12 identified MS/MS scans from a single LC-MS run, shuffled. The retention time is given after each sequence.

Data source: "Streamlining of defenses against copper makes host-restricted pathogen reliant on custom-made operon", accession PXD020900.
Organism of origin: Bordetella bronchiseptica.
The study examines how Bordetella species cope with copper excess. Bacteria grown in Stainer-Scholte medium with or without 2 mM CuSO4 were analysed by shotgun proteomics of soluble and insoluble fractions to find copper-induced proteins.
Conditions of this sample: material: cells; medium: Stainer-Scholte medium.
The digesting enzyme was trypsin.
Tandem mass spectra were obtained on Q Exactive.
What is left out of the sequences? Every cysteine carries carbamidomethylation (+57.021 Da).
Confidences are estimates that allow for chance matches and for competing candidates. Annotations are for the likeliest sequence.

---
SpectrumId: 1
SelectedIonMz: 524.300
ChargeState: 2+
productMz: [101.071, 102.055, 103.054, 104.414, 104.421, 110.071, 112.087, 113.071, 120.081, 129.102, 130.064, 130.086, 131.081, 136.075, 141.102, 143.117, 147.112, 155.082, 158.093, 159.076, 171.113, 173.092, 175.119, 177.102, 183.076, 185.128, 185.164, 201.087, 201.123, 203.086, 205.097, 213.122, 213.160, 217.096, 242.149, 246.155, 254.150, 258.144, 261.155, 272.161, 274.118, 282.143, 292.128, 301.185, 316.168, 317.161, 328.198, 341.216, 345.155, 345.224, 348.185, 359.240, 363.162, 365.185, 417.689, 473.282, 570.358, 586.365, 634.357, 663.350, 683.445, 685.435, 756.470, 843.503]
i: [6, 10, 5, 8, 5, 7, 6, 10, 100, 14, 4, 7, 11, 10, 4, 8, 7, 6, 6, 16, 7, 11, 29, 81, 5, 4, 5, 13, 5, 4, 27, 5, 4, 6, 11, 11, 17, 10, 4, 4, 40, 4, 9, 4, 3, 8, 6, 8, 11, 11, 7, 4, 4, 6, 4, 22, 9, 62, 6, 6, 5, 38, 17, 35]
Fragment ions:
m/z 175.119: y1
m/z 246.155: y2
m/z 345.224: y3
m/z 473.282: y4
m/z 586.365: y5
m/z 685.435: y6
m/z 756.470: y7
m/z 843.503: y8
m/z 205.097: b2
m/z 292.128: b3
m/z 363.162: b4
m/z 158.093: y1-NH3
m/z 328.198: y3-NH3
m/z 274.118: b3-H2O
m/z 345.155: b4-H2O
m/z 177.102: a2
m/z 131.081: SA-CO internal
m/z 143.117: AV-CO internal
m/z 159.076: SA internal
m/z 171.113: AV internal
m/z 185.164: VL-CO internal
m/z 213.160: VL internal
m/z 242.149: LQ internal
m/z 258.144: SAV internal
m/z 341.216: VLQ internal
m/z 101.071: Imm-Q
m/z 112.087: Imm-R-NH3
m/z 120.081: Imm-F
Leading candidate: GFSAVLQVAR
Match probability: 99%
Eluted at 139.7 min

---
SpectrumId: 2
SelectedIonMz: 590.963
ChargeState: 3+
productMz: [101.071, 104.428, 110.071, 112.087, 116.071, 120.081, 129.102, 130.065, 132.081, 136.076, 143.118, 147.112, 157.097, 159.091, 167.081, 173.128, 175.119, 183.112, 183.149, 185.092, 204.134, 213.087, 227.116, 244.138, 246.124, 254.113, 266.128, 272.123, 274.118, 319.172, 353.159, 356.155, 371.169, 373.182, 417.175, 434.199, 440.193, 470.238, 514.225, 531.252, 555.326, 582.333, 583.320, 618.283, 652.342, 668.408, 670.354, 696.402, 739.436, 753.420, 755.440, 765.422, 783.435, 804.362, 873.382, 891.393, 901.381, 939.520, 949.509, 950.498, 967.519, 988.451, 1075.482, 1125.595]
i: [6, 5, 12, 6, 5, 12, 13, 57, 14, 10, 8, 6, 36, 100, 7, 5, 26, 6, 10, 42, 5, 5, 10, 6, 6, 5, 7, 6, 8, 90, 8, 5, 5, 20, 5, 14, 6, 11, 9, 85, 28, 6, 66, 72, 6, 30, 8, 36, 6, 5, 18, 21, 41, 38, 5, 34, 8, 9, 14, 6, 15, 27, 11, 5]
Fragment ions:
m/z 175.119: y1
m/z 319.172: y3
m/z 434.199: y4
m/z 531.252: y5
m/z 266.128: y5^2+
m/z 618.283: y6
m/z 804.362: y7
m/z 891.393: y8
m/z 988.451: y9
m/z 1075.482: y10
m/z 244.138: b2
m/z 373.182: b3
m/z 470.238: b4
m/z 583.320: b5
m/z 696.402: b6
m/z 783.435: b7
m/z 967.519: b9
m/z 417.175: y4-NH3
m/z 514.225: y5-NH3
m/z 873.382: y8-H2O
m/z 227.116: b2-NH3
m/z 356.155: b3-NH3
m/z 765.422: b7-H2O
m/z 949.509: b9-H2O
m/z 950.498: b9-NH3
m/z 555.326: a5
m/z 668.408: a6
m/z 755.440: a7
m/z 939.520: a9
m/z 157.097: SP-CO internal
m/z 167.081: SP-H2O internal
m/z 185.092: SP internal
m/z 213.087: PD internal
m/z 246.124: SW-CO internal
m/z 254.113: SPS-H2O internal
m/z 272.123: SPS internal
m/z 274.118: SW internal
m/z 353.159: PSW-H2O internal
m/z 371.169: PSW internal
m/z 112.087: Imm-R-NH3
m/z 159.091: Imm-W
Leading candidate: SREPIISPSWSPDGSR
Match probability: 99%
Eluted at 125.1 min

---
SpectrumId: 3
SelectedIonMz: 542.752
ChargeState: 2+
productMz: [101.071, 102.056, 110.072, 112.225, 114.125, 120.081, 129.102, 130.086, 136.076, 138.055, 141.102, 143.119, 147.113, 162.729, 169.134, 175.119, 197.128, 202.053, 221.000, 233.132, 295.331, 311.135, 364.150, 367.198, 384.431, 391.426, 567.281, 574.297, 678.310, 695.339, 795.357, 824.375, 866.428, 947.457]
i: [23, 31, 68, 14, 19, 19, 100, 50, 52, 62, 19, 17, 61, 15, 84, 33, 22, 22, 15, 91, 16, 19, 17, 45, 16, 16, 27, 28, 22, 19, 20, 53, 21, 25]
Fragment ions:
m/z 147.113: y1
m/z 367.198: y3
m/z 567.281: y5
m/z 695.339: y6
m/z 824.375: y7
m/z 129.102: y1-H2O
m/z 130.086: y1-NH3
m/z 678.310: y6-NH3
m/z 197.128: b2-CH4SO
m/z 233.132: a2
m/z 101.071: Imm-Q
m/z 102.056: Imm-E
m/z 136.076: Imm-Y
Leading candidate: M(ox)IEQAEGYK
Match probability: 99%
Eluted at 44.8 min

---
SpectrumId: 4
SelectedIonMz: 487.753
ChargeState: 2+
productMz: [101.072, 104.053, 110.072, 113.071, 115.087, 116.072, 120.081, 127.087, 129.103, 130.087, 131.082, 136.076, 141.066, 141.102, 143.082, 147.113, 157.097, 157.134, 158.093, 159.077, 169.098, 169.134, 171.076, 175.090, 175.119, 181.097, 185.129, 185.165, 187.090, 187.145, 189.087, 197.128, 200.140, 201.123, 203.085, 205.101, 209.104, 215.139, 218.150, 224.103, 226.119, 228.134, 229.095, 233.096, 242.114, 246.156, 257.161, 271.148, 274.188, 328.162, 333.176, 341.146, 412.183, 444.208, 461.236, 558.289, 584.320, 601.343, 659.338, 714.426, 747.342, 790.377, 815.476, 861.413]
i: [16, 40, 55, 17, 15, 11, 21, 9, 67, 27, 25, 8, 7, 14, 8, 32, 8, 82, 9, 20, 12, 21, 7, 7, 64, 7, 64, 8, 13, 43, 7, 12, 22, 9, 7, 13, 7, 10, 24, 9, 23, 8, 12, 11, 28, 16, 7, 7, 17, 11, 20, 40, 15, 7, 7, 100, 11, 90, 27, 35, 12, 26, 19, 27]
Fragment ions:
m/z 147.113: y1
m/z 218.150: y2
m/z 333.176: y3
m/z 461.236: y4
m/z 558.289: y5
m/z 659.338: y6
m/z 790.377: y7
m/z 861.413: y8
m/z 185.129: b2
m/z 129.103: y1-H2O
m/z 130.087: y1-NH3
m/z 200.140: y2-H2O
m/z 201.123: y2-NH3
m/z 444.208: y4-NH3
m/z 157.134: a2
m/z 341.146: PQD internal
m/z 412.183: PQDA internal
m/z 101.072: Imm-Q
m/z 104.053: Imm-M
Leading candidate: IAMTPQDAK
Match probability: 99%
Eluted at 57.2 min

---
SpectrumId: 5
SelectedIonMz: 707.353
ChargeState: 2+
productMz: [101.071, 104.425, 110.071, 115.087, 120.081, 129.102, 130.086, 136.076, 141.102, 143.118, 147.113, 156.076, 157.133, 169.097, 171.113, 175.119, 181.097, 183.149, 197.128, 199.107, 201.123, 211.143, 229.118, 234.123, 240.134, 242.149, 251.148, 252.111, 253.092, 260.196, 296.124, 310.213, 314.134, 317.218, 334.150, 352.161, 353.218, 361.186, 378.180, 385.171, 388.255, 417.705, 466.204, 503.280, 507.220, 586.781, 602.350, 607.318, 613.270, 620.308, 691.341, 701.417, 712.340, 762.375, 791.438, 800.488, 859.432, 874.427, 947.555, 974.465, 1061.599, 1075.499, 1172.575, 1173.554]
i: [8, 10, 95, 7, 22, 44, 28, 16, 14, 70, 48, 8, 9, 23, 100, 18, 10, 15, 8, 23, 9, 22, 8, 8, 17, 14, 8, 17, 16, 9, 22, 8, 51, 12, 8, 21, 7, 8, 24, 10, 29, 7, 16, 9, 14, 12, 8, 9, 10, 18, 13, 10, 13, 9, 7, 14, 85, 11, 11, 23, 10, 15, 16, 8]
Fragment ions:
m/z 147.113: y1
m/z 378.180: y3
m/z 507.220: y4
m/z 620.308: y5
m/z 691.341: y6
m/z 762.375: y7
m/z 859.432: y8
m/z 974.465: y9
m/z 1075.499: y10
m/z 1172.575: y11
m/z 586.781: y11^2+
m/z 171.113: b2
m/z 242.149: b3
m/z 129.102: y1-H2O
m/z 130.086: y1-NH3
m/z 201.123: y2-NH3
m/z 143.118: a2
m/z 240.134: PAA internal
m/z 296.124: PTD-H2O internal
m/z 314.134: PTD internal
m/z 353.218: PAAL internal
m/z 385.171: APTD internal
Leading candidate: GLAPTDPAALECAK
Match probability: 99%
Eluted at 129.3 min

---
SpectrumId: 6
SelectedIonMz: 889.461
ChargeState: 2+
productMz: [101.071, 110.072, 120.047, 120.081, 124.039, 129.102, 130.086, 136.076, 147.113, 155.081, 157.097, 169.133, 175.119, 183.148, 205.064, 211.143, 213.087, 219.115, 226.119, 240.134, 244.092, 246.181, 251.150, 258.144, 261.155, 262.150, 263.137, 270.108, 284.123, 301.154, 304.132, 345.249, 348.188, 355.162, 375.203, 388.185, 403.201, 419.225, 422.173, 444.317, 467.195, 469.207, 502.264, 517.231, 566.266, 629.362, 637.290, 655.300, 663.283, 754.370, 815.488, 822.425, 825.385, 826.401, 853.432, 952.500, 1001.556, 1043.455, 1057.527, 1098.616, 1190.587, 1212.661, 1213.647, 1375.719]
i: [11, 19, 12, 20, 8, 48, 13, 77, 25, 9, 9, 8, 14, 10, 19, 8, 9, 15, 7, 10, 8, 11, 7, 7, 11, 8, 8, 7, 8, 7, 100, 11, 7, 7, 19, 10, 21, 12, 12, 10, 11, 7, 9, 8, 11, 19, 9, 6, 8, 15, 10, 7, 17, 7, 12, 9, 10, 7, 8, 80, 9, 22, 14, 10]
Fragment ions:
m/z 147.113: y1
m/z 246.181: y2
m/z 345.249: y3
m/z 444.317: y4
m/z 815.488: y8
m/z 1001.556: y10
m/z 1098.616: y11
m/z 1212.661: y12
m/z 1375.719: y13
m/z 157.097: b2
m/z 304.132: b3
m/z 403.201: b4
m/z 566.266: b5
m/z 130.086: y1-NH3
m/z 240.134: b3-CH4SO
m/z 502.264: b5-CH4SO
m/z 663.283: b6-NH3
m/z 129.102: a2
m/z 375.203: a4
m/z 155.081: PG internal
m/z 205.064: GM(ox) internal
m/z 263.137: VY internal
m/z 284.123: PGE internal
m/z 355.162: PGEA internal
m/z 467.195: GM(ox)VY internal
m/z 469.207: PGEAN internal
m/z 136.076: Imm-Y
Leading candidate: VGM(ox)VYNPGEANSVVVVK
Match probability: 99%
Eluted at 141.4 min

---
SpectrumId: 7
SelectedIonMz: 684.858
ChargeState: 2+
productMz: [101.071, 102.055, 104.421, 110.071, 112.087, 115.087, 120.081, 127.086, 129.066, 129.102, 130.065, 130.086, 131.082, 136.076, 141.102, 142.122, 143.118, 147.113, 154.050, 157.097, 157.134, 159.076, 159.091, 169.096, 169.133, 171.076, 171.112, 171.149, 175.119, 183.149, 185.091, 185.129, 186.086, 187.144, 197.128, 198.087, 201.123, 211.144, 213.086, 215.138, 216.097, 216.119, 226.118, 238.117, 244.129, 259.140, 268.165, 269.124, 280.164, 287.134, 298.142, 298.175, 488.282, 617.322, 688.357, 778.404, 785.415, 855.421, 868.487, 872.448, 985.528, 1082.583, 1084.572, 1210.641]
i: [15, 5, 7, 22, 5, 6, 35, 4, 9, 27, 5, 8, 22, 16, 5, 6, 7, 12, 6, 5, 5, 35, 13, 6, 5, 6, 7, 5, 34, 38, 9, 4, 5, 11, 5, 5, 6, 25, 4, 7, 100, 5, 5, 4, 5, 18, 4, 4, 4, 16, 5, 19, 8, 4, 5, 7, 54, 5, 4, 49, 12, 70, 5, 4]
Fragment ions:
m/z 175.119: y1
m/z 488.282: y4
m/z 617.322: y5
m/z 688.357: y6
m/z 785.415: y7
m/z 872.448: y8
m/z 985.528: y9
m/z 1082.583: y10
m/z 1210.641: y12
m/z 159.076: b2
m/z 216.097: b3
m/z 287.134: b4
m/z 855.421: y8-NH3
m/z 198.087: b3-H2O
m/z 269.124: b4-H2O
m/z 131.082: a2
m/z 259.140: a4
m/z 101.071: AG-CO internal
m/z 129.066: AG internal
m/z 141.102: AP-CO internal
m/z 157.097: SP-CO internal
m/z 157.134: LA-CO internal
m/z 169.096: AP internal
m/z 183.149: PL-CO internal
m/z 185.091: SP internal
m/z 185.129: LA internal
m/z 201.123: LS internal
m/z 211.144: PL internal
m/z 226.118: GAP internal
m/z 280.164: PLS-H2O internal
m/z 298.175: PLS internal
m/z 102.055: Imm-E
m/z 112.087: Imm-R-NH3
Leading candidate: SAGAPLSPAELAER
Match probability: 99%
Eluted at 128.4 min

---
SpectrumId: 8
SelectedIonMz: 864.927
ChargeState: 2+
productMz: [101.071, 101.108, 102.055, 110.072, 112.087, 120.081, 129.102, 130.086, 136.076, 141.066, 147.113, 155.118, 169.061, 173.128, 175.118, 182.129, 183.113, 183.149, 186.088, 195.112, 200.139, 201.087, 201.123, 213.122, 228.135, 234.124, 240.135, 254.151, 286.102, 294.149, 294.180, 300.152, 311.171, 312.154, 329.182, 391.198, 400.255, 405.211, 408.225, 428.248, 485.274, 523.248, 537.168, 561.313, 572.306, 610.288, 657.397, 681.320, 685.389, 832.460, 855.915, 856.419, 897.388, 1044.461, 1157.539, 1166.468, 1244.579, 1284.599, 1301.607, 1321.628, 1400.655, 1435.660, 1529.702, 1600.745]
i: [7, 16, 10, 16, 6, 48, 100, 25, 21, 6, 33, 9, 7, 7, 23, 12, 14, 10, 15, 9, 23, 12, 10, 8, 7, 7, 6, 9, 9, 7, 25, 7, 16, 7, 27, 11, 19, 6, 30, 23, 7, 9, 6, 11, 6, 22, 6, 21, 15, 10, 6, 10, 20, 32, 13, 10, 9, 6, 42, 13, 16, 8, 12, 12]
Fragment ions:
m/z 147.113: y1
m/z 294.180: y2
m/z 408.225: y3
m/z 523.248: y4
m/z 610.288: y5
m/z 681.320: y6
m/z 897.388: y8
m/z 1044.461: y9
m/z 1157.539: y10
m/z 1244.579: y11
m/z 1301.607: y12
m/z 1400.655: y13
m/z 1529.702: y14
m/z 1600.745: y15
m/z 200.139: b2
m/z 329.182: b3
m/z 428.248: b4
m/z 485.274: b5
m/z 572.306: b6
m/z 685.389: b7
m/z 832.460: b8
m/z 1321.628: b13
m/z 1435.660: b14
m/z 129.102: y1-H2O
m/z 130.086: y1-NH3
m/z 391.198: y3-NH3
m/z 1284.599: y12-NH3
m/z 182.129: b2-H2O
m/z 183.113: b2-NH3
m/z 311.171: b3-H2O
m/z 312.154: b3-NH3
m/z 101.108: a1
m/z 400.255: a4
m/z 657.397: a7
m/z 855.915: prec-H2O^2+
m/z 856.419: prec-NH3^2+
m/z 173.128: SL-CO internal
m/z 201.087: AE internal
m/z 201.123: SL internal
m/z 405.211: GSLF internal
m/z 102.055: Imm-E
m/z 120.081: Imm-F
Leading candidate: KAEVGSLFSEASDNFK
Match probability: 99%
Eluted at 144.1 min

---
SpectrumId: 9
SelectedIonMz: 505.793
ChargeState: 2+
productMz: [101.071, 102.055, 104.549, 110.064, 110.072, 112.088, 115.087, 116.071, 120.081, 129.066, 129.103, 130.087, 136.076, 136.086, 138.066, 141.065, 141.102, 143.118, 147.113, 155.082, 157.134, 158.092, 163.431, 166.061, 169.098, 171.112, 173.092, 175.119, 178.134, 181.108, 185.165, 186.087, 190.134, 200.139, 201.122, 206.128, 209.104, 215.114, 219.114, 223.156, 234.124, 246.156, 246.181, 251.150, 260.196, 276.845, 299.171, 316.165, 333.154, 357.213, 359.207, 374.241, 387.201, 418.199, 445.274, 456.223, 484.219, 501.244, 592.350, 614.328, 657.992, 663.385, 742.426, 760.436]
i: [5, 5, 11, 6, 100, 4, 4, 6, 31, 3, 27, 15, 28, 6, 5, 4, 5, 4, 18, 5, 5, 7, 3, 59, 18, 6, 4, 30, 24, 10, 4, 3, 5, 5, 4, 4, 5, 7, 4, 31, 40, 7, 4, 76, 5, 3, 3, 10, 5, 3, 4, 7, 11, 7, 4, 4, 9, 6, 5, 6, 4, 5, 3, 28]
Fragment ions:
m/z 147.113: y1
m/z 260.196: y2
m/z 374.241: y3
m/z 445.274: y4
m/z 592.350: y5
m/z 663.385: y6
m/z 760.436: y7
m/z 251.150: b2
m/z 129.103: y1-H2O
m/z 130.087: y1-NH3
m/z 357.213: y3-NH3
m/z 201.122: b4-H2O^2+
m/z 223.156: a2
m/z 141.102: PA-CO internal
m/z 158.092: AN-CO internal
m/z 169.098: PA internal
m/z 186.087: AN internal
m/z 219.114: AF internal
m/z 299.171: ANL internal
m/z 316.165: PAF internal
m/z 333.154: FAN internal
m/z 387.201: PAFA internal
m/z 501.244: PAFAN internal
m/z 614.328: PAFANL internal
m/z 110.072: Imm-H
m/z 120.081: Imm-F
Leading candidate: LHPAFANLK
Match probability: 99%
Eluted at 80.9 min

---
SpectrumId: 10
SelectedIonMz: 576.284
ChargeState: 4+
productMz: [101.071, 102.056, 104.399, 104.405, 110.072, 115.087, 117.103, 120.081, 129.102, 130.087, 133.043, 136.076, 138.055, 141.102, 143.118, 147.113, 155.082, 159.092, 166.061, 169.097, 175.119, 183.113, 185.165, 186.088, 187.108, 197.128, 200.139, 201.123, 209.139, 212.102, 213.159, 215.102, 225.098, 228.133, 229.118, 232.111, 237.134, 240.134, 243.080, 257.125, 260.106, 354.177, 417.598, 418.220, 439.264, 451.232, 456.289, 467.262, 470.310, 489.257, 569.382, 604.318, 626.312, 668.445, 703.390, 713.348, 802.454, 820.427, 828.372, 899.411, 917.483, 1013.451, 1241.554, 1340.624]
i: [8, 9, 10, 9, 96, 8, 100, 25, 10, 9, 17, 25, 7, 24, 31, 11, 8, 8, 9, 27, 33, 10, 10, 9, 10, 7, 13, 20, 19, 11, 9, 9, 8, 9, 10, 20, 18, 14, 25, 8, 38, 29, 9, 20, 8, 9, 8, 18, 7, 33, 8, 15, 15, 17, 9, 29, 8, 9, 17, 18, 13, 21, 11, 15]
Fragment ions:
m/z 175.119: y1
m/z 418.220: y3
m/z 489.257: y4
m/z 626.312: y5
m/z 713.348: y6
m/z 828.372: y7
m/z 899.411: y8
m/z 1013.451: y9
m/z 1241.554: y11
m/z 1340.624: y12
m/z 260.106: b2
m/z 232.111: a2
m/z 240.134: PAA internal
m/z 257.125: AAN internal
m/z 354.177: PAAN internal
m/z 451.232: HVVD internal
m/z 467.262: PAANI internal
m/z 604.318: PAANIH internal
m/z 110.072: Imm-H
m/z 133.043: Imm-C(cam)
m/z 159.092: Imm-W
Leading candidate: VCPAANIHVVDINADSHAGWR
Match probability: 99%
Eluted at 142.4 min

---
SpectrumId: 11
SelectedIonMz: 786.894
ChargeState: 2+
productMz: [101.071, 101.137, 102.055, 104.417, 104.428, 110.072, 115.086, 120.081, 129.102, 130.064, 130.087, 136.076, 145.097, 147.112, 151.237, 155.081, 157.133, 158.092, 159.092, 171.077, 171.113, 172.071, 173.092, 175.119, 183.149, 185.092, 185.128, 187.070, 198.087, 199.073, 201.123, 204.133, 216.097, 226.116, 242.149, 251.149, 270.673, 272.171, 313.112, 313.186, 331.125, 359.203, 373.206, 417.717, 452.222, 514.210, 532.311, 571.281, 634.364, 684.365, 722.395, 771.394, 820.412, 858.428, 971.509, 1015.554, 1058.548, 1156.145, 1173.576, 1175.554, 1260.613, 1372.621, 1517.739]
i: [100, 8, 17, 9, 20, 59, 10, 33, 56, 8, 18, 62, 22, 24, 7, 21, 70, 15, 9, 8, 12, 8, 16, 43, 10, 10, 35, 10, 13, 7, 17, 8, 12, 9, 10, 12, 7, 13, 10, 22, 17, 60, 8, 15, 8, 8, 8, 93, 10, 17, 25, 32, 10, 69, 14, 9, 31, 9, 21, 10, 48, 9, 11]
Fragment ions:
m/z 175.119: y1
m/z 272.171: y2
m/z 359.203: y3
m/z 571.281: y5
m/z 684.365: y6
m/z 771.394: y7
m/z 858.428: y8
m/z 971.509: y9
m/z 1058.548: y10
m/z 1173.576: y11
m/z 1260.613: y12
m/z 185.128: b2
m/z 313.186: b3
m/z 158.092: y1-NH3
m/z 157.133: a2
m/z 185.092: SP internal
m/z 198.087: QS-H2O internal
m/z 201.123: SL internal
m/z 216.097: QS internal
m/z 242.149: IQ internal
m/z 313.112: QSD-H2O internal
m/z 331.125: QSD internal
m/z 101.071: Imm-Q
Leading candidate: AIQSDSLSSLPDSPR
Match probability: 99%
Eluted at 128.7 min

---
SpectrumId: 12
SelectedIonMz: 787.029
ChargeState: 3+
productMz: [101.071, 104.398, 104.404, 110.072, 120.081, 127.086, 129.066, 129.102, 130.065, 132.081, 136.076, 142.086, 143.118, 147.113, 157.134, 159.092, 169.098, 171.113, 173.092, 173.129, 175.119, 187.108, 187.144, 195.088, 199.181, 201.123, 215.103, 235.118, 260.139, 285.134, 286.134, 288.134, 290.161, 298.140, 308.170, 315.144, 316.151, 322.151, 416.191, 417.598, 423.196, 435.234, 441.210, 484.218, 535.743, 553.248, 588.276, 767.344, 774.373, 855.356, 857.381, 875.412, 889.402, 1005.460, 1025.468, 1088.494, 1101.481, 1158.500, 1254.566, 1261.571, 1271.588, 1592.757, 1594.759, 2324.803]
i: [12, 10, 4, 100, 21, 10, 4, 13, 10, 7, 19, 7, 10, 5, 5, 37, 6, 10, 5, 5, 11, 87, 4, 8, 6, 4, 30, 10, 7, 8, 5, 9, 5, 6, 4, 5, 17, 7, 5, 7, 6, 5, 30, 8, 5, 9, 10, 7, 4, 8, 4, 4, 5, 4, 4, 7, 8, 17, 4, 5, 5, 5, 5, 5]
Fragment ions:
m/z 441.210: y4
m/z 588.276: y5
m/z 774.373: y7
m/z 889.402: y8
m/z 1101.481: y10
m/z 1158.500: y11
m/z 1271.588: y12
m/z 215.103: b2
m/z 316.151: b3
m/z 767.344: b6
m/z 1088.494: b9
m/z 423.196: y4-H2O
m/z 298.140: b3-H2O
m/z 484.218: b4-H2O
m/z 535.743: b9-H2O^2+
m/z 187.108: a2
m/z 143.118: IG-CO internal
m/z 171.113: IG internal
m/z 173.129: VT-CO internal
m/z 195.088: HG internal
m/z 201.123: VT internal
m/z 235.118: HP internal
m/z 260.139: TW-CO internal
m/z 285.134: FH internal
m/z 288.134: TW internal
m/z 308.170: HIG internal
m/z 315.144: WQ internal
m/z 322.151: HPS internal
m/z 416.191: TWQ internal
m/z 435.234: PSHI internal
m/z 553.248: TWQH internal
m/z 101.071: Imm-Q
m/z 110.072: Imm-H
m/z 120.081: Imm-F
m/z 159.092: Imm-W
Leading candidate: DVTWQHPSHIGPDDSVFHGLD
Match probability: 99%
Eluted at 179.6 min